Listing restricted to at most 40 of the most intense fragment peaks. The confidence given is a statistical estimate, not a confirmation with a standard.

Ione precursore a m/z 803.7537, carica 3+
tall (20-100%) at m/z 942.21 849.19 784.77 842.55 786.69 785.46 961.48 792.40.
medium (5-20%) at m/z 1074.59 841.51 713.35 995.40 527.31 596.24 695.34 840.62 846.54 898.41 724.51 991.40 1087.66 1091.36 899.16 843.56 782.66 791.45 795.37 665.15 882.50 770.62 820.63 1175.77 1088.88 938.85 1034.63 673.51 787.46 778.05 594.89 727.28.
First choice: GLADAVSVGAPAAQNNMPVILADSK (prob. 90%)
Modified residues: none
Theoretical neutral mass: 2408.2370 Da
Explained intensity: 56%
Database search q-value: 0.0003
Order not shown by the fragments: G1-V6, P11-N15, N16-M17, P18-V19, I20-K25
Marked peaks:
527.31 → b6
695.34 → b8-H2O
713.35 → b8
784.77 → b17²⁺ or y15²⁺
820.63 → y16²⁺
841.51 → b10
842.55 → y8
843.56 → y8 iso1
849.19 → y17²⁺
882.50 → b19²⁺
898.41 → y18²⁺
942.21 → y19²⁺
1087.66 → y10

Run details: Material from Clostridioides difficile 050-P50-2011 was analysed. The sample: material: cells (cytoplasmic proteome); genotype: wild type; treatment: low iron; dose: 0.2 µM iron; time: exponential growth phase; medium: Clostridium difficile minimal medium (CDMM). The sample was digested using trypsin. Acquisition: CID on LTQ Orbitrap Elite. Fragment tolerance: 0.5 m/z.